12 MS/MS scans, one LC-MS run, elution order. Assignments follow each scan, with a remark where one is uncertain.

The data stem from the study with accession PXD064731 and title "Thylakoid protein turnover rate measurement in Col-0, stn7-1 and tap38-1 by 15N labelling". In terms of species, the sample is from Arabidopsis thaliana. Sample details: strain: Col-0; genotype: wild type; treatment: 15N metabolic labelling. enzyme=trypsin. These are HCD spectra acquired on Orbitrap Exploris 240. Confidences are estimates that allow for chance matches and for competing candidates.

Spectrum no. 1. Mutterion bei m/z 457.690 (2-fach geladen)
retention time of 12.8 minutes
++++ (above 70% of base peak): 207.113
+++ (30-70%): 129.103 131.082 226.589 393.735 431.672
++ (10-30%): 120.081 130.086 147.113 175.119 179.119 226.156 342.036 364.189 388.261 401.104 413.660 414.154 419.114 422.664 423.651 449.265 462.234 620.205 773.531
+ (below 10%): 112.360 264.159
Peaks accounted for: nothing assigned
Possible peptides: no reliable match

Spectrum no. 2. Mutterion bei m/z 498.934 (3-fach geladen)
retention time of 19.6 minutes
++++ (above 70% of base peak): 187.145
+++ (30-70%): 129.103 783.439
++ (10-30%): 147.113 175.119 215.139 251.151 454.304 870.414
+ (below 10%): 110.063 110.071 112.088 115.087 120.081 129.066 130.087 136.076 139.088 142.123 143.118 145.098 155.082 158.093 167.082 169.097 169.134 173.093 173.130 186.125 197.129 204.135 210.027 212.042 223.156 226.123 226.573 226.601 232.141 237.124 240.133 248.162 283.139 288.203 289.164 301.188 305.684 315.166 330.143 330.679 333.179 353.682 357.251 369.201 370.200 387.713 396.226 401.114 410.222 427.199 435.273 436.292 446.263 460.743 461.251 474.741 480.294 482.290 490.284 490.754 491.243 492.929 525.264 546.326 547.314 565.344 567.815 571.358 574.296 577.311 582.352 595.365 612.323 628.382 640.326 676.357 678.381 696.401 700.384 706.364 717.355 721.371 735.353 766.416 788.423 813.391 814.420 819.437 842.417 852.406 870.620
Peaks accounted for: nothing assigned
Possible peptides: no confident match

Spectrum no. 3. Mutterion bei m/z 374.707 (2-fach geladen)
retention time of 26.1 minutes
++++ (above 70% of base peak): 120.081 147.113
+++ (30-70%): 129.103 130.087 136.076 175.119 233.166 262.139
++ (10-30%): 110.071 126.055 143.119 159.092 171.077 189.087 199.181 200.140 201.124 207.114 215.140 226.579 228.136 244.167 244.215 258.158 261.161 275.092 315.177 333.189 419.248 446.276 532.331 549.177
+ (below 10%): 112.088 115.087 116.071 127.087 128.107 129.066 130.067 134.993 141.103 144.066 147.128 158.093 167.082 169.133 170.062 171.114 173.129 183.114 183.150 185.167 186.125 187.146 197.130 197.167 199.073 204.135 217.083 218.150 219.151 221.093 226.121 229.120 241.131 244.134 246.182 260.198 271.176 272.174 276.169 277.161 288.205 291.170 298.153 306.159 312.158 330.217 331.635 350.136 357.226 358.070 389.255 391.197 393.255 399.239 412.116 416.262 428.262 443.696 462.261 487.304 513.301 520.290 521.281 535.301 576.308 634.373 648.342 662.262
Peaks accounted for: nothing assigned
Possible peptides: no peptide assigned

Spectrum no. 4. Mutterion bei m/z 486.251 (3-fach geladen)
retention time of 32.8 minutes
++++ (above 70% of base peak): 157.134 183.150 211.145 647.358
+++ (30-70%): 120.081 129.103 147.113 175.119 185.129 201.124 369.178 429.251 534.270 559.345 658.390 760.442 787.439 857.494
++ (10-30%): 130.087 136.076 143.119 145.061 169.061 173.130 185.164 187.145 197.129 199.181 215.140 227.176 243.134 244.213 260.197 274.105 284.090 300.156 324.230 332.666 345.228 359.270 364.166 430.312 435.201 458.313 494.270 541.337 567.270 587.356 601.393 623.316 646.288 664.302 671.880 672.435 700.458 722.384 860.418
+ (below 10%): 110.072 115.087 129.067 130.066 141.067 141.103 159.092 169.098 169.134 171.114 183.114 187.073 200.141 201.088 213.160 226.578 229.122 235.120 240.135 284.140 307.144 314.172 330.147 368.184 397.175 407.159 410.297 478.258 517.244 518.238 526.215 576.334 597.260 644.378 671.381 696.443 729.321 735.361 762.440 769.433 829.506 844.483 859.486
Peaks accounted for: nothing assigned
Possible peptides: no confident match

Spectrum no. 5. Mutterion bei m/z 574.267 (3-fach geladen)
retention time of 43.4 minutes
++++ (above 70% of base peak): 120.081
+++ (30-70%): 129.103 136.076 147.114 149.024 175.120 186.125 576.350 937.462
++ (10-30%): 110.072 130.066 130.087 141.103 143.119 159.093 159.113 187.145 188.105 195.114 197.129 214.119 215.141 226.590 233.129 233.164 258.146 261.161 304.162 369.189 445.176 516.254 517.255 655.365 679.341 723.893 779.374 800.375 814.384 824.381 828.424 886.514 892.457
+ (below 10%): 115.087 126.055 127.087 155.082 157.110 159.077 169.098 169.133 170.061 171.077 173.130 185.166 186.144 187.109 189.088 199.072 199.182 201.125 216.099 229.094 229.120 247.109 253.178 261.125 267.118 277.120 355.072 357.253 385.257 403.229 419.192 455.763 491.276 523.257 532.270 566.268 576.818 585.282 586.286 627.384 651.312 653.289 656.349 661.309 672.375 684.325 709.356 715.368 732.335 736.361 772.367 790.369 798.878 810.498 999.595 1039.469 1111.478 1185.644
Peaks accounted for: nothing assigned
Possible peptides: unidentified

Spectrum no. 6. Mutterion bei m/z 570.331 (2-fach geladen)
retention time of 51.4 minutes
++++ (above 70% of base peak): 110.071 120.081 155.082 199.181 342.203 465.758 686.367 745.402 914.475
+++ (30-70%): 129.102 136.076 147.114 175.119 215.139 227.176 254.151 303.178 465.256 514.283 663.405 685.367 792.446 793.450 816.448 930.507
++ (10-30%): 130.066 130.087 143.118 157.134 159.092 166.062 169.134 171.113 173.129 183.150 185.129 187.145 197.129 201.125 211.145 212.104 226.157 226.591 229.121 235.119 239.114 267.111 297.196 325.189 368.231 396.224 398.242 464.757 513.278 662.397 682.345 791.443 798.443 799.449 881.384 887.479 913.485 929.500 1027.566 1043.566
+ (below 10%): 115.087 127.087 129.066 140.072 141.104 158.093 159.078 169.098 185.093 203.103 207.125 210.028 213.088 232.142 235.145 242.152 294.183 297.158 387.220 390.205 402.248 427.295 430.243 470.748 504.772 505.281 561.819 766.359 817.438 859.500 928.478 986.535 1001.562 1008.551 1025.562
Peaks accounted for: y1-NH3 158.093, y1 175.119, a2 199.181, b2 227.176, y2 303.178, b3 342.203, y9-H2O²⁺ 504.772, y4-H2O 513.278, p-NH3²⁺ 561.819, y6 685.367, y7 798.443, y8 913.485, y9-H2O 1008.551
Possible peptides:
1. LIDLPGLDQR 55%

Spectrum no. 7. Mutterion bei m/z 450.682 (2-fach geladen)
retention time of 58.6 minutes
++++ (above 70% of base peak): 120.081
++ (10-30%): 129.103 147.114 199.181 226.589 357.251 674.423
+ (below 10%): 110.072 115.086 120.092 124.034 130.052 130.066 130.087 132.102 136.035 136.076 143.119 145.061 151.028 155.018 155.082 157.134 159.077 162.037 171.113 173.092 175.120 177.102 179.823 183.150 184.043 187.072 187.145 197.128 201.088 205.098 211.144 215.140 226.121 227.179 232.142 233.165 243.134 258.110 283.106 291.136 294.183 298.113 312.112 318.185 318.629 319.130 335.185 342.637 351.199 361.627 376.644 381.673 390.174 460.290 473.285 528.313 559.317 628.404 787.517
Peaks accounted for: nothing assigned
Possible peptides: unknown

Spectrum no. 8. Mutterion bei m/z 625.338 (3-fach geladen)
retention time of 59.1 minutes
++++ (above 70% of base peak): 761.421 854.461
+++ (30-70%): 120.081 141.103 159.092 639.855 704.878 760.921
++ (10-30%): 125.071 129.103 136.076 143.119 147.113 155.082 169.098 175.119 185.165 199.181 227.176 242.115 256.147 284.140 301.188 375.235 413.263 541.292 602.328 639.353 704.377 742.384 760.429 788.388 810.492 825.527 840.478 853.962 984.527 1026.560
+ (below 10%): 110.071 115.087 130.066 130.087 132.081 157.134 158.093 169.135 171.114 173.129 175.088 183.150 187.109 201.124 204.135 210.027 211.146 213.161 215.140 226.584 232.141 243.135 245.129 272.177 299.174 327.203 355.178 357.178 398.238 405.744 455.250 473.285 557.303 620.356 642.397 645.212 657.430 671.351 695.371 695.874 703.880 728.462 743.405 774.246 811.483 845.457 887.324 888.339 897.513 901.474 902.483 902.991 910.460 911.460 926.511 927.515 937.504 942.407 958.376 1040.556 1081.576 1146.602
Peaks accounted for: nothing assigned
Possible peptides: no peptide assigned

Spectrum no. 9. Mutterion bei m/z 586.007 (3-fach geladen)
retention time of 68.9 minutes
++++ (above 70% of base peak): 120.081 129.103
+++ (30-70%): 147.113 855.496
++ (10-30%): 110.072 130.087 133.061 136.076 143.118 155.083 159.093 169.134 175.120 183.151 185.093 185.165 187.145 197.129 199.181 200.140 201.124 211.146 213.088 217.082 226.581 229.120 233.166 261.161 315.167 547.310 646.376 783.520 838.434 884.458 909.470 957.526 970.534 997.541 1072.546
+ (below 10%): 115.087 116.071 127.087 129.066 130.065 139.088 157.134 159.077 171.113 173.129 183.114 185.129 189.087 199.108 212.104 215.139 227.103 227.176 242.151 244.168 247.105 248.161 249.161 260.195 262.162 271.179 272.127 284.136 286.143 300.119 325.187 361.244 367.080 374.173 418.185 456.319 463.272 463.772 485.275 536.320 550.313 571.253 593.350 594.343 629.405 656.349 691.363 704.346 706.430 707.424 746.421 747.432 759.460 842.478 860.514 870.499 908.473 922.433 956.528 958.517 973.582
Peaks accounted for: y2-NH3²⁺ 116.071, y1-H2O 129.103, y1-NH3 130.087, y1 147.113, y2 248.161, y3 361.244, y5 547.310, y6 646.376, b6 656.349, b14-NH3²⁺ 746.421, y7 759.460, b8 884.458, b9 997.541
Possible peptides:
1. KMLGPEIDLIVADITK 95%
Formula: C79H138N18O24S
Matched intensity: 21%

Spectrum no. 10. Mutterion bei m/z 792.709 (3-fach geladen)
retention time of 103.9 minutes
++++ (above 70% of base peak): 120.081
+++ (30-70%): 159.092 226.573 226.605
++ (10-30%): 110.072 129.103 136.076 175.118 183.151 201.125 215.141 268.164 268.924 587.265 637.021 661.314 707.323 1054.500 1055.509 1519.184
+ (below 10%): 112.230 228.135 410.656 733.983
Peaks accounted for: nothing assigned
Possible peptides: no confident match

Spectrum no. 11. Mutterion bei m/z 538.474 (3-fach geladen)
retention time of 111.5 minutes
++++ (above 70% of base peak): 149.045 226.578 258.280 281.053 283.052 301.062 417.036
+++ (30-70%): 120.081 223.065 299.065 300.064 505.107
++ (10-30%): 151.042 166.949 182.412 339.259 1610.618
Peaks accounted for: nothing assigned
Possible peptides: no peptide assigned

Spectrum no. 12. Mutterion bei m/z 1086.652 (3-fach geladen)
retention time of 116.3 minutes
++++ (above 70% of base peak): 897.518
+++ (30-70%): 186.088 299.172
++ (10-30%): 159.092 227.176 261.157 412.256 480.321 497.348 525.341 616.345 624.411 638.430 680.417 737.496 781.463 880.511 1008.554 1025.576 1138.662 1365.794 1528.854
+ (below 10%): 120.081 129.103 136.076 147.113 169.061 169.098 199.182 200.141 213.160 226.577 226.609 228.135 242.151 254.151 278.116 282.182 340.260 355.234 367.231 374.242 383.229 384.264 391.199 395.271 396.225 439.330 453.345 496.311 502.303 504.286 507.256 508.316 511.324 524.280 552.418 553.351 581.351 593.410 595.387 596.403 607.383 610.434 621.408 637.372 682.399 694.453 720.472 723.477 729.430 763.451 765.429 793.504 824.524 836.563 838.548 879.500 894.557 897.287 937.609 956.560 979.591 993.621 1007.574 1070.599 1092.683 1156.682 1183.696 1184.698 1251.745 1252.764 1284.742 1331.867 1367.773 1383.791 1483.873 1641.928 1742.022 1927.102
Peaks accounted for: y1-H2O 129.103, immonium Y 136.076, y1 147.113, immonium W 159.092, b2-NH3 169.061, PA internal 169.098, b2 186.088, LL-CO internal 199.182, NI-CO internal 200.141, IV internal 213.160, LL internal 227.176, NI internal 228.135, QL internal 242.151, y2 261.157, YN internal 278.116, PAL internal 282.182, b3 299.172, LLL internal 340.260, QLL internal 355.234, y3 374.242, TPAL internal 383.229, a4 384.264, LYN internal 391.199, PALN internal 396.225, b4 412.256, LLIV internal 439.330, LLLI internal 453.345, a5 497.348, y4 502.303, LYNI internal 504.286, b5-NH3 508.316, b5 525.341, a6 610.434, y5 616.345, PALNQI internal 637.372, b6 638.430, PALLWV internal 680.417, b7-NH3 720.472, y6 729.430, b7 737.496, b8 836.563, y8 897.518, b9 937.609, y9-NH3 1008.554, y9 1025.576, y10 1138.662, y11 1251.745, b13 1331.867, y12 1365.794, y13 1528.854, y14 1641.928, y16 1927.102
Possible peptides:
1. GQLLLIVVTPALLWVLYNILQPALNQINK 99%
Formula: C156H257N37O38
Matched intensity: 69%